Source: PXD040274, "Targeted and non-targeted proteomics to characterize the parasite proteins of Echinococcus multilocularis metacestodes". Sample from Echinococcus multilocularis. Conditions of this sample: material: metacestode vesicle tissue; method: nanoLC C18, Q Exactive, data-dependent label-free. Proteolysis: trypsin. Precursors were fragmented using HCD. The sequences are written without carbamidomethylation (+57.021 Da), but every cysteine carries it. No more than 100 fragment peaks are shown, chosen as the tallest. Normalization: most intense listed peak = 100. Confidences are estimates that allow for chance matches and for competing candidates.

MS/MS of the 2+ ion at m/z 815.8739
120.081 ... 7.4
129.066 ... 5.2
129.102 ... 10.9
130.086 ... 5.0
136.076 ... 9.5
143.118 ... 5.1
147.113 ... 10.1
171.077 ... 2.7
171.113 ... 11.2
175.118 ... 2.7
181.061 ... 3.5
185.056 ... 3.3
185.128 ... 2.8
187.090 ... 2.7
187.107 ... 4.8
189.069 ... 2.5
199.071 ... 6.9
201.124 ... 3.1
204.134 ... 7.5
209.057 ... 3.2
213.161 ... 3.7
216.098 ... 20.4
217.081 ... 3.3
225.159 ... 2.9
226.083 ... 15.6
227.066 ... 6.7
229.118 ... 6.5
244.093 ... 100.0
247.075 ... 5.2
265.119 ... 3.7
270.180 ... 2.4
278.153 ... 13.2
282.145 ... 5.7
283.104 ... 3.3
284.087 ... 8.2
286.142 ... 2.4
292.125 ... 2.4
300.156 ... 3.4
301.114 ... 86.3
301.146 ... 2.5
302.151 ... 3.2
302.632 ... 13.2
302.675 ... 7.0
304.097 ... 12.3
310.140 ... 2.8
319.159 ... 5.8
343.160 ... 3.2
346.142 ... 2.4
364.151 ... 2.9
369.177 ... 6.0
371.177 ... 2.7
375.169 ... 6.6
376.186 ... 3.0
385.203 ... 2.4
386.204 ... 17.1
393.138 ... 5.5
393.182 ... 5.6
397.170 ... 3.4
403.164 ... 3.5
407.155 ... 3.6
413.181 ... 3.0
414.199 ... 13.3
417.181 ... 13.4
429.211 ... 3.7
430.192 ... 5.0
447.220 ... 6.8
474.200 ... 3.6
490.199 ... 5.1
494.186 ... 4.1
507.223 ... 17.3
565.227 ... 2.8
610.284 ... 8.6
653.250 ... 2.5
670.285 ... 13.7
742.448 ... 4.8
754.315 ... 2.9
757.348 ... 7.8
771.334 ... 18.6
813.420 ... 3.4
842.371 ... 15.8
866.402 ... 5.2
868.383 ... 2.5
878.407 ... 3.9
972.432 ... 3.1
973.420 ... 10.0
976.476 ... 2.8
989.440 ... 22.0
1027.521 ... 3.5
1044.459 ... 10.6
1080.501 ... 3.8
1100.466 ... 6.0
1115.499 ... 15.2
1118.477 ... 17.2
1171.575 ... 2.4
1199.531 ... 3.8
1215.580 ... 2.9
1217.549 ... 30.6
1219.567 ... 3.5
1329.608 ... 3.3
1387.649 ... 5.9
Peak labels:
120.081: immonium F
129.102: y1-H2O
130.086: y1-NH3
136.076: immonium Y
147.113: y1
201.124: internal VE-CO
213.161: internal IV
216.098: a2
226.083: b2-H2O
227.066: b2-NH3
229.118: internal VE
244.093: b2
247.075: internal DM
265.119: internal TY
270.180: internal GIV
278.153: y2
282.145: internal EGI-H2O
283.104: b3-H2O
284.087: b3-NH3
300.156: internal EGI
301.114: b3
375.169: y3-H2O
376.186: internal VEF
386.204: a4
393.138: internal YND
393.182: y3
397.170: b4-NH3
414.199: b4
490.199: y4-NH3
494.186: internal TYND
507.223: y4
670.285: y5
771.334: y6
842.371: y7
989.440: y8
1100.466: y9-H2O
1118.477: y9
1199.531: y10-H2O
1217.549: y10
1387.649: y12
Possible sequences:
- NEGIVEFATYNDMK	99%
Chemical formula: C71H107N17O25S | Precursor mass error: -0.8 ppm | Matched intensity: 65% | Bond coverage: 12 of 13 | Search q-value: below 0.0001 | Protein: Splicing factor arginine:serine rich 4 (EmuJ_000195500, A0A087W0U9) | Organism: Echinococcus multilocularis | Precursor neutral mass: 1629.733 Da
Apparently also in the isolation window: IGMDVAASEFYQDGK/2 at m/z 815.87, with b2 171.113, y2 204.134, b3 302.151, y3 319.159, b4 417.181, y4 447.220, y5 610.284, y6 757.348, y8 973.420, y9 1044.459, y10 1115.499